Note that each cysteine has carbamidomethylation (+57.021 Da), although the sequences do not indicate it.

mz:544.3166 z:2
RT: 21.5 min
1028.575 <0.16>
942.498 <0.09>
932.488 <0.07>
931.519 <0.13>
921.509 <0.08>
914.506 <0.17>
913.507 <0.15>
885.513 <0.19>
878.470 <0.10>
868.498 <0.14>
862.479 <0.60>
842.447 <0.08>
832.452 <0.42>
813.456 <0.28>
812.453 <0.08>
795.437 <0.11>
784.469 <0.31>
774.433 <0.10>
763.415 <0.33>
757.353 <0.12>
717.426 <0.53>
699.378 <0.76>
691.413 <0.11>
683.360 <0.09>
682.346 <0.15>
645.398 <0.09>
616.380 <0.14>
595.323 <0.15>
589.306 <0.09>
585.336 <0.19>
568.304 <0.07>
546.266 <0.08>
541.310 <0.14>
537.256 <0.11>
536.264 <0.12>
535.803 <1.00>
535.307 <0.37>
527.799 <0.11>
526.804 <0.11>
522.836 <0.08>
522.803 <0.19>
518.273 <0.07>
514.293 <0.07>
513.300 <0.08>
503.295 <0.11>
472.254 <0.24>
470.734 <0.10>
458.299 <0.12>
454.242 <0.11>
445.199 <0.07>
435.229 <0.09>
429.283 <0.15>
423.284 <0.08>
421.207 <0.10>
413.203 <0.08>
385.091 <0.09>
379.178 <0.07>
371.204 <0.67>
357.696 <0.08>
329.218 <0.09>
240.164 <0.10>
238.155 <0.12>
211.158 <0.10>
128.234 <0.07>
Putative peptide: RVDTLNLTR
Estimated confidence: 99%
Other possibilities: none
Modified residues: none; Precursor neutral mass: 1086.619 Da; Residues whose order the peaks leave open: none
Ion assignments: 503.30 y4, 616.38 y5, 717.43 y6, 832.45 y7, 931.52 y8, 371.20 b3, 472.25 b4, 585.34 b5, 699.38 b6, 812.45 b7, 913.51 b8, 914.51 y8-17, 454.24 b4-18, 568.30 b5-17, 682.35 b6-17, 795.44 b7-17, 784.47 a7, 885.51 a8, 535.31 prec-18^2, 535.80 prec-17^2

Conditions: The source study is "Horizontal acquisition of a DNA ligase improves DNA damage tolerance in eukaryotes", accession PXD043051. The biological source of the sample is Adineta vaga. Recorded for this sample: material: whole animal soluble protein extract. The peptides result from digestion with trypsin. MS instrument: timsTOF Pro.